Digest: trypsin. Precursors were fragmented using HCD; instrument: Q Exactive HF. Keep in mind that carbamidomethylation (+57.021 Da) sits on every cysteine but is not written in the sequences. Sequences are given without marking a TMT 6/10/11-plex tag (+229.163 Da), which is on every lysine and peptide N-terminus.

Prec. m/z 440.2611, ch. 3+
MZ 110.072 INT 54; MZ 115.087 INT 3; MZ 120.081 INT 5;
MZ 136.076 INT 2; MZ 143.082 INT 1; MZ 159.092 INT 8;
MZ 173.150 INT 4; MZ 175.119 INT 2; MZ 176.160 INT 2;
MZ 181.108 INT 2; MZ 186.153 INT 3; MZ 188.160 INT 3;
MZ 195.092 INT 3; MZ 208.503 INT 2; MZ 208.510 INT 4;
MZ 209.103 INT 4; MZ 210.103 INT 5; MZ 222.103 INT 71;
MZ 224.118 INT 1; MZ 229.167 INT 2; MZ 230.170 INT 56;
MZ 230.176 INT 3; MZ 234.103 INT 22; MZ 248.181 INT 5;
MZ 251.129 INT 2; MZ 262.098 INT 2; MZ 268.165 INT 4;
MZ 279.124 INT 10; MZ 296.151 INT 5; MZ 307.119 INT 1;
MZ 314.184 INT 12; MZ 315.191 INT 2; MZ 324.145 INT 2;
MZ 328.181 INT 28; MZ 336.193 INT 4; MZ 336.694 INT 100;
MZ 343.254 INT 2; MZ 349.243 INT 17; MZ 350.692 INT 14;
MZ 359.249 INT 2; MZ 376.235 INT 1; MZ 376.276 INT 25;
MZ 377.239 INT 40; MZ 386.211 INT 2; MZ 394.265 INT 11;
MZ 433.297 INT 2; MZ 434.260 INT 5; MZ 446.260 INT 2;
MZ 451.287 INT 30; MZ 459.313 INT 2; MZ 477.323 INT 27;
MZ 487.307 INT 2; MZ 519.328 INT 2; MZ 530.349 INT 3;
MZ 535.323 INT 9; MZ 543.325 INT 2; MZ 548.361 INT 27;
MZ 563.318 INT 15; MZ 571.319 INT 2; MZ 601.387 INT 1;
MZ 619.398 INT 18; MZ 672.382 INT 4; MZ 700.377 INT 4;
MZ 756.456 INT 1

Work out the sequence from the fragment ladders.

At charge 3+, a precursor m/z of 440.2611 gives a neutral mass of 1317.761 Da.

y ions, from the C-terminus, starting at water plus a proton (19.018):
y1 376.276: +357.258 = K(+229.16)
y2 477.323: +101.047 = T
y3 548.361: +71.038 = A
y4 619.398: +71.037 = A
y5 756.456: +137.058 = H
From the last y ion to the intact peptide (MH+): 562.31 = tentatively F + W, after taking off the terminal +229.16, order unknown

b series, read from the N-terminus, starting from a proton (1.007):
b1 377.239: +376.232 = F with the terminal +229.16
b2 563.318: +186.079 = W
b3 700.377: +137.059 = H

Answer: the peptide is FWHAATK, with calculated mass 1317.760 Da.

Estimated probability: 0.99
Fragment ions: 376.276 y1 +K; 477.323 y2 +T; 548.361 y3 +A; 619.398 y4 +A; 756.456 y5 +H; 377.239 b1 +F; 563.318 b2 +W; 700.377 b3 +H; 350.692 b3²⁺; 386.211 b4²⁺ +A; 359.249 y1-NH3; 459.313 y2-H2O; 530.349 y3-H2O; 601.387 y4-H2O; 349.243 a1; 535.323 a2; 672.382 a3; 434.260 parent-H2O³⁺; 110.072 immonium H; 120.081 immonium F; 159.092 immonium W; 230.170 tag ion